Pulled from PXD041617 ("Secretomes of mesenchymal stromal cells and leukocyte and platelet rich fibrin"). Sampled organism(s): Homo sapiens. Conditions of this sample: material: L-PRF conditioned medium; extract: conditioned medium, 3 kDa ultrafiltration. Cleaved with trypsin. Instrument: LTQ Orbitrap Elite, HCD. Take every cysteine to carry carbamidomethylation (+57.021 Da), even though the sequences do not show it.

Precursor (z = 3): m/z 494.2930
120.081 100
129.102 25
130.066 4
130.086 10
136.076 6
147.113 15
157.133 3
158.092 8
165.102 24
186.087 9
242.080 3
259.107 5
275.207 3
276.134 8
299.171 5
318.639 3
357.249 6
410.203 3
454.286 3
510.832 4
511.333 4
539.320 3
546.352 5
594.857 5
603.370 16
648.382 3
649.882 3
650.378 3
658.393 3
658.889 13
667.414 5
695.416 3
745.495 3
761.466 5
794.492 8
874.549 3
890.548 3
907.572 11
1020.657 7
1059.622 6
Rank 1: FQNALLVRYTKK, probability 99%
Mods: none
Molecular formula: C69H113N19O17
Bond coverage: 9 of 11
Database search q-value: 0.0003
From protein: Albumin (ALB, P02768)
Protein positions: 427-438
Taxon: Homo sapiens
Neutral mass: 1479.857 Da
Stretches of unproven order: F1-Q2, Y9-T10
Annotated peaks:
mz,ion
147.113,y1
275.207,y2
539.320,y4
695.416,y5
794.492,y6
907.572,y7
454.286,y7²⁺
1020.657,y8
510.832,y8²⁺
546.352,y9²⁺
603.370,y10²⁺
276.134,b2
129.102,y1-H2O
130.086,y1-NH3
890.548,y7-NH3
594.857,y10-NH3²⁺
658.393,y11-H2O²⁺
259.107,b2-NH3
158.092,internal NA-CO
186.087,internal NA
299.171,internal NAL
120.081,imm(F)
136.076,imm(Y)
511.333,y8²⁺ 13C